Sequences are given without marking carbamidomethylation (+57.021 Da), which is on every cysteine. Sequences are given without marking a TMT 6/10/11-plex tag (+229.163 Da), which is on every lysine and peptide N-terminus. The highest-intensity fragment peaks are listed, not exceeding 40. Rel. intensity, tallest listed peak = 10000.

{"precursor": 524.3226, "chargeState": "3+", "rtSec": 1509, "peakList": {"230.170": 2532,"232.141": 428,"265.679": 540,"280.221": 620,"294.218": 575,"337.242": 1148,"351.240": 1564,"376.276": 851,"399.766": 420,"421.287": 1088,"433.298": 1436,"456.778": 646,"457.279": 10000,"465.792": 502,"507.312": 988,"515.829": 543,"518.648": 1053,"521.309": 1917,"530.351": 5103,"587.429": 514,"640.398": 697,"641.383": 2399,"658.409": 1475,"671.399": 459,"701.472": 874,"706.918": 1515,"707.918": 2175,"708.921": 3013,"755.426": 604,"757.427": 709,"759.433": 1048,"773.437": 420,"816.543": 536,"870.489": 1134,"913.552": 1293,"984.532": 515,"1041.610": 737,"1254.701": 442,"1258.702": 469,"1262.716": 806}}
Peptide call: KNPDQPGK, 99%
PTMs: only the fixed ones | Molecular formula: C61[13C]12H122N15[15N]3O19 | Theoretical neutral mass: 1569.9447 Da | Cleavages seen: 7 of 7 | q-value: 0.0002 | Order not shown by the fragments: none
Explained peaks:
376.276 → y1
433.298 → y2
530.351 → y3
265.679 → y3++
658.409 → y4
773.437 → y5
870.489 → y6
984.532 → y7
587.429 → b1
294.218 → b1++
701.472 → b2
351.240 → b2++
399.766 → b3++
913.552 → b4
457.279 → b4++
1041.610 → b5
521.309 → b5++
640.398 → y4-H2O
641.383 → y4-NH3
755.426 → y5-H2O
518.648 → p-NH3+++
230.170 → cleaved tag

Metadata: organism=Cricetulus griseus. Enzymatic digestion was performed using trypsin. Which instrument and fragmentation? Orbitrap Fusion Lumos and HCD.